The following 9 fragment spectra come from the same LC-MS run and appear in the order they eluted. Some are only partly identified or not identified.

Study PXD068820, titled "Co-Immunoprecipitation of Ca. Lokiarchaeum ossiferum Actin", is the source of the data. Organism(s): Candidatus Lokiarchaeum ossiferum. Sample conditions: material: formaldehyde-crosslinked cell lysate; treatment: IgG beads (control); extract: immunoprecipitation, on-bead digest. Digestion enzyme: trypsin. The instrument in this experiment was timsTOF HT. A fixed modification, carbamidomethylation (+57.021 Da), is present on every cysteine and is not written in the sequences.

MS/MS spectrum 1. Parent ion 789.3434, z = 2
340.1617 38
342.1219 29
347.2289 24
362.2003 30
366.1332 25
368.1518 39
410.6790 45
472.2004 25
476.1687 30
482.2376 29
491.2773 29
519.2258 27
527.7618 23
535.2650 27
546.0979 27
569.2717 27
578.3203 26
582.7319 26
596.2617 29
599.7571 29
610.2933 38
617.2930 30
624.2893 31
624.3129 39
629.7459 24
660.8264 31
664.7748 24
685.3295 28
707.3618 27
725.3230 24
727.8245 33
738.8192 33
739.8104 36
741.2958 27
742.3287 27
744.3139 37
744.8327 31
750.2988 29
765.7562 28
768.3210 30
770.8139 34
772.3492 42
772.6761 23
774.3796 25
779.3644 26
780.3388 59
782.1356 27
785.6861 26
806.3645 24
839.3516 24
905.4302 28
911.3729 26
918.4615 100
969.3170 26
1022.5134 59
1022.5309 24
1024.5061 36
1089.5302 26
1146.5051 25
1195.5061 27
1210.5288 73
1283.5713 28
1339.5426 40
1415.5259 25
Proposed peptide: THEIDQDDFDSQK (confidence 99%)
Marked peaks: 362.20 (y3), 624.29 (y5), 1210.53 (y10), 1339.54 (y11), 738.82 (y12 2+), 368.15 (b3), 596.26 (b5), 839.35 (b7), 340.16 (a3), 780.34 (precursor-H2O 2+)

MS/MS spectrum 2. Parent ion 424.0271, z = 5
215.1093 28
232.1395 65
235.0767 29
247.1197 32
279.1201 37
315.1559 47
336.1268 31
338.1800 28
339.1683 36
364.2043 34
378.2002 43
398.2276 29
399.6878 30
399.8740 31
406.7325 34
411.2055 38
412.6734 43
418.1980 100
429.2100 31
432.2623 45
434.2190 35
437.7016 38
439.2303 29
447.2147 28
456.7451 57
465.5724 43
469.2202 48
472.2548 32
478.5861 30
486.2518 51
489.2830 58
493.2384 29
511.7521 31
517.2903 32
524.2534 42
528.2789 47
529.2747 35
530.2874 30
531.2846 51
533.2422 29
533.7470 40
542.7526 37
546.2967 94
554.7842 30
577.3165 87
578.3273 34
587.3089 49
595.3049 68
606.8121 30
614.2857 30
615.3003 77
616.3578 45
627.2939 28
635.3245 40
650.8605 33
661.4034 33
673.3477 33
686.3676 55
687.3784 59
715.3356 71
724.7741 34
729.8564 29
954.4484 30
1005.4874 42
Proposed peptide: GHVVHGVCTGKPVEIGGSLGR (confidence 90%)
Marked peaks: 232.14 (y2), 432.26 (y4), 489.28 (y5), 546.30 (y6), 530.29 (b5), 587.31 (b6), 686.37 (b7), 378.20 (b11 3+), 472.25 (y5-NH3), 528.28 (y6-H2O), 529.27 (y6-NH3), 606.81 (b12-NH3 2+)

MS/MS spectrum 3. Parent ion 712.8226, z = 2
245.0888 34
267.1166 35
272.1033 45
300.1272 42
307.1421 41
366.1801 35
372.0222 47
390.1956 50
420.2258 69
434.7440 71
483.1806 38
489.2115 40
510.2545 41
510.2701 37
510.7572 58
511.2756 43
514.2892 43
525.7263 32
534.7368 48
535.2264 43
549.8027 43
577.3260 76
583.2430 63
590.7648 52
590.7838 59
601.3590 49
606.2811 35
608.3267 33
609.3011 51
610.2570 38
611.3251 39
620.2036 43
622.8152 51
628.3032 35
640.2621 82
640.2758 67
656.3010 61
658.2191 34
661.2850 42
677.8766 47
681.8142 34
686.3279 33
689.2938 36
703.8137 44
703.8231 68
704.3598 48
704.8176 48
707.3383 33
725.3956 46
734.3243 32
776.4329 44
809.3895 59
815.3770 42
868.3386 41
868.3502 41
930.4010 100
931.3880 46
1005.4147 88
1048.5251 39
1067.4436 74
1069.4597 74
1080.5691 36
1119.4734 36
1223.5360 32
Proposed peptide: [+42.0106]-AMLHDEEHICK (confidence 99%)
Marked peaks: 307.14 (y2), 420.23 (y3), 686.33 (y5), 815.38 (y6), 930.40 (y7), 1067.44 (y8), 590.78 (y9 2+), 656.30 (y10 2+), 610.26 (b5), 868.35 (b7), 1005.41 (b8), 525.73 (y8-NH3 2+), 703.81 (precursor-H2O 2+), 366.18 (int(LHD))

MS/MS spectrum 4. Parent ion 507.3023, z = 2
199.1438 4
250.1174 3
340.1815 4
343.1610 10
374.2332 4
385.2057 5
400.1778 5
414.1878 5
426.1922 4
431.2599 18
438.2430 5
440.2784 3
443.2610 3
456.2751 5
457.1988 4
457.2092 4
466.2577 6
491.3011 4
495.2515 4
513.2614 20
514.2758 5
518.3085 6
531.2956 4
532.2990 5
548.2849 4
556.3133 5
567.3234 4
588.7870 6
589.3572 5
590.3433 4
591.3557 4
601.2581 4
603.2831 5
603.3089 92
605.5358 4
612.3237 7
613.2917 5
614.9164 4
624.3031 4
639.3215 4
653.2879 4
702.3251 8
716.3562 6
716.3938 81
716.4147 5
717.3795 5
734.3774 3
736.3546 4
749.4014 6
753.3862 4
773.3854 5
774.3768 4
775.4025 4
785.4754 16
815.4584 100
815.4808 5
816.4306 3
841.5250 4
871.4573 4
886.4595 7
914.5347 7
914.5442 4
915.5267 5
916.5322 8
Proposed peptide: VVVLGDGAVGK (confidence 99%)
Marked peaks: 431.26 (y5), 603.31 (y7), 716.39 (y8), 815.46 (y9), 914.53 (y10), 199.14 (b2), 343.16 (int(LGDG)), 385.21 (int(VLGD))

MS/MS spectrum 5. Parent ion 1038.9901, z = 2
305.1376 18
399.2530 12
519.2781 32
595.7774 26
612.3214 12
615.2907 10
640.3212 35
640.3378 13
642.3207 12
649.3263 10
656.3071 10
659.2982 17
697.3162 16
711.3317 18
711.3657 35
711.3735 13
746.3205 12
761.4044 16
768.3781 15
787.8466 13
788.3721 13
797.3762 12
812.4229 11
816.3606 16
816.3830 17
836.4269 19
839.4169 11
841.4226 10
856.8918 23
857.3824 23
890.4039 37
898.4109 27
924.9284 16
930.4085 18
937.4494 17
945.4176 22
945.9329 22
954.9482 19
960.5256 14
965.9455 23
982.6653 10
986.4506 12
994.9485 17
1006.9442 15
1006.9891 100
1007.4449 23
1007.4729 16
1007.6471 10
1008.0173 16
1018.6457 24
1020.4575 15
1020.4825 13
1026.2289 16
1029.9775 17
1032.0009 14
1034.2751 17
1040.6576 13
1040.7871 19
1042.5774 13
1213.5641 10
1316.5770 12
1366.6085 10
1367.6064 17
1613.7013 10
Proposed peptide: GLQFGHAGAM[+15.9949]AGSDLETAEAK (confidence 99%)
Marked peaks: 519.28 (y5), 761.40 (y7), 1020.48 (y10), 1366.61 (y14), 787.85 (y16 2+), 816.36 (y17 2+), 640.32 (b6), 711.37 (b7), 768.38 (b8), 839.42 (b9), 986.45 (b10), 1316.58 (b14), 930.41 (b19 2+), 965.95 (b20 2+), 1613.70 (y17-H2O), 945.42 (y19-NH3 2+), 856.89 (b18-H2O 2+), 857.38 (b18-NH3 2+), 612.32 (a6), 1006.99 (precursor-CH4SO 2+), 1029.98 (precursor-H2O 2+), 1367.61 (y14 isotope)

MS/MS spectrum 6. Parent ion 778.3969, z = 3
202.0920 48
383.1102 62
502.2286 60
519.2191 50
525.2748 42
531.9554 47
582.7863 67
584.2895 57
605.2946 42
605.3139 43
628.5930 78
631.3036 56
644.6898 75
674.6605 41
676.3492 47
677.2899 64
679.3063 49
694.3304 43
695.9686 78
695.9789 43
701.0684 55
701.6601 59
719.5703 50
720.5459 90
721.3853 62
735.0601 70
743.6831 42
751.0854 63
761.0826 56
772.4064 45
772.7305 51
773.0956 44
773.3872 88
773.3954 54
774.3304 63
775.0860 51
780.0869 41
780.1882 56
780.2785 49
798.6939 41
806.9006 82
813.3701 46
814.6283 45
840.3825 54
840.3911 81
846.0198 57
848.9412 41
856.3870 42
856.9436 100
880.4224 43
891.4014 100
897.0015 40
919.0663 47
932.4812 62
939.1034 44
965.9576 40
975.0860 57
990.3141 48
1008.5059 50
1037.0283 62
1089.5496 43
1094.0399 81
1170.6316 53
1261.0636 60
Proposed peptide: RPTDVVVSISDDRGDVPTYNK (confidence 90%)
Marked peaks: 525.27 (y4), 721.39 (y6), 582.79 (y10 2+), 932.48 (y17 2+), 806.90 (b15 2+), 1037.03 (b19 2+), 1094.04 (b20 2+), 605.29 (y5-NH3), 631.30 (y11-H2O 2+), 772.41 (precursor-H2O 3+), 772.73 (precursor-NH3 3+)

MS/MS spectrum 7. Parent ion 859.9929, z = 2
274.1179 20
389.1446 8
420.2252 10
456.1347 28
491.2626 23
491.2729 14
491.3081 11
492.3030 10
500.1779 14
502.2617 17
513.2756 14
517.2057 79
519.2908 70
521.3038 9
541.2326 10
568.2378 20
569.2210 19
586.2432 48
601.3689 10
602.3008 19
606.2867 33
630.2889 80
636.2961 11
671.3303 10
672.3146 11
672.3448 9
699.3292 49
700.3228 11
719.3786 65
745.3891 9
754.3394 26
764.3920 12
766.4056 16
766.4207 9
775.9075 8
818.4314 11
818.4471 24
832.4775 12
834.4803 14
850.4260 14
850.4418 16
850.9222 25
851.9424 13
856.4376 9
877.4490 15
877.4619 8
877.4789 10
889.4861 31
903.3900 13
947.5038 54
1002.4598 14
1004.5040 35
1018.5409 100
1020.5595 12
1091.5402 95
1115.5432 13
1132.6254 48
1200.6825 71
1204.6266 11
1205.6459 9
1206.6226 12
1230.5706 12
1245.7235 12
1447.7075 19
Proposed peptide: KYNIPLILTSAATGEK (confidence 60%); alternatively something unlisted (confidence 40%)
Marked peaks: 764.39 (y8), 877.46 (y9), 1200.68 (y12), 519.29 (b4), 502.26 (b4-NH3)

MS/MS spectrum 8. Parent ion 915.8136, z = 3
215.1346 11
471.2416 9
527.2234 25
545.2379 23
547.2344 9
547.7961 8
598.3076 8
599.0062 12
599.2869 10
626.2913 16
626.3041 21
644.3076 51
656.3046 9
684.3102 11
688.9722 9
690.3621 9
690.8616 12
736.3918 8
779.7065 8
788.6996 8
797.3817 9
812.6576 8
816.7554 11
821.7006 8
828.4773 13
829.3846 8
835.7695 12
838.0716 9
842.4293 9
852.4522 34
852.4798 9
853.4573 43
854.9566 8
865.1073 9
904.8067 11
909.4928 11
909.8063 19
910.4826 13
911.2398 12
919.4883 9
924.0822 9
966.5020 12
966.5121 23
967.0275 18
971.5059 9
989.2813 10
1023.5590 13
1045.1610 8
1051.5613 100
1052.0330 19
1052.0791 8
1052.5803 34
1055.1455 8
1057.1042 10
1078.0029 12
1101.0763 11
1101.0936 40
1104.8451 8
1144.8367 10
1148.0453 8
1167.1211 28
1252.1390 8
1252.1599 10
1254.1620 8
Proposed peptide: EIGNMVGLDLPINPTSHEAAITEPVK (confidence 90%)
Marked peaks: 828.48 (y8), 547.80 (y10 2+), 690.36 (y13 2+), 852.45 (y16 2+), 966.51 (y18 2+), 1051.56 (y20 2+), 1101.09 (y21 2+), 1252.14 (y24 2+), 545.24 (b5), 644.31 (b6), 527.22 (b5-H2O), 626.29 (b6-H2O), 797.38 (b8-NH3), 909.81 (precursor-H2O 3+), 690.86 (y13 2+ isotope)

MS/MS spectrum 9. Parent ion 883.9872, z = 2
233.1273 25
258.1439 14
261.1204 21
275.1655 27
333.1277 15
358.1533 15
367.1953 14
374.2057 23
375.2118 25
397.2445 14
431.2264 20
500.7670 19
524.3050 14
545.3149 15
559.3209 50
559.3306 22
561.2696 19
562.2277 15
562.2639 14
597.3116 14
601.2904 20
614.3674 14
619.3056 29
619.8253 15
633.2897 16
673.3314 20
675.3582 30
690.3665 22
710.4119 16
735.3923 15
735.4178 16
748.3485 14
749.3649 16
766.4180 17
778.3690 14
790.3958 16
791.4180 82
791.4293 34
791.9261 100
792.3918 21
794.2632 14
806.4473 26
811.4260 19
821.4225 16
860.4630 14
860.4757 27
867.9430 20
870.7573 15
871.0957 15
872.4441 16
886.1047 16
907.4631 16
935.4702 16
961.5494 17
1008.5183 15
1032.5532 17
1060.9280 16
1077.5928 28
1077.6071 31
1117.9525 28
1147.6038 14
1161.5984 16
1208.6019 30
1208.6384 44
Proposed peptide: GKPYIMGLTAEFLAQK (confidence 90%)
Marked peaks: 735.39 (y6), 806.45 (y7), 1077.59 (y10), 1208.64 (y11), 791.42 (y14 2+), 559.32 (b5), 690.37 (b6), 860.48 (b8), 1032.55 (b10), 1161.60 (b11), 258.14 (y2-NH3), 673.33 (b6-NH3), 374.21 (int(PYI)), 675.36 (int(PYIMGL)), 791.93 (y14 2+ isotope)